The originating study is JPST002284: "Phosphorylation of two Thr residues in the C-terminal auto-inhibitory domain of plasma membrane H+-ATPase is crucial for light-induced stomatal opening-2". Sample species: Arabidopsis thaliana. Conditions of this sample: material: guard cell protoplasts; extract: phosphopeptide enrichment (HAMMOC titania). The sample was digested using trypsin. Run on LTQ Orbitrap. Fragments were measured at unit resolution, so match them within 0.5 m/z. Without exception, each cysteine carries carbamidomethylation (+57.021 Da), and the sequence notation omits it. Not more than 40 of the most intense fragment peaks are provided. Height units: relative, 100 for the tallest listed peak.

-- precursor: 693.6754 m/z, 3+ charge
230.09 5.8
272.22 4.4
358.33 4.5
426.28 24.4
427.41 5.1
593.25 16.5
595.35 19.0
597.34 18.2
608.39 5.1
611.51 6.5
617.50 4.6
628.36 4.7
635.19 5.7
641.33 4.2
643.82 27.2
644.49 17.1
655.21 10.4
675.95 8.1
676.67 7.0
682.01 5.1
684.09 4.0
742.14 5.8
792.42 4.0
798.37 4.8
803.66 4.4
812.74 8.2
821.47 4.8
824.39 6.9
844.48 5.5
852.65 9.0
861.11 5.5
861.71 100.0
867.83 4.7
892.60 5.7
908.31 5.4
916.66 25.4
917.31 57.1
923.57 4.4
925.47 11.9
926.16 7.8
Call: TQQPTEIKTEVNLGTS(ph)PR
Conf.: fairly high, 90%
Other contenders: TQQPTEIKTEVNLGT(ph)SPR [very low, 10%]
The doubt is over which residue is modified.
Modified residues: phosphorylation on S16
Theoretical neutral mass: 2078.0045 Da
Precursor mass error: -0.1 ppm
Cleavages seen: 7 of 17
Labelled peaks (best match): 272.22 = y2 | 597.34 = y5 | 824.39 = y7 | 923.57 = y8 | 641.33 = y11++ | 861.71 = y15++ | 925.47 = y16++ | 230.09 = b2 | 358.33 = b3 | 798.37 = b7 | 628.36 = b11++ | 742.14 = b13++ | 852.65 = y15-H2O++ | 916.66 = y16-H2O++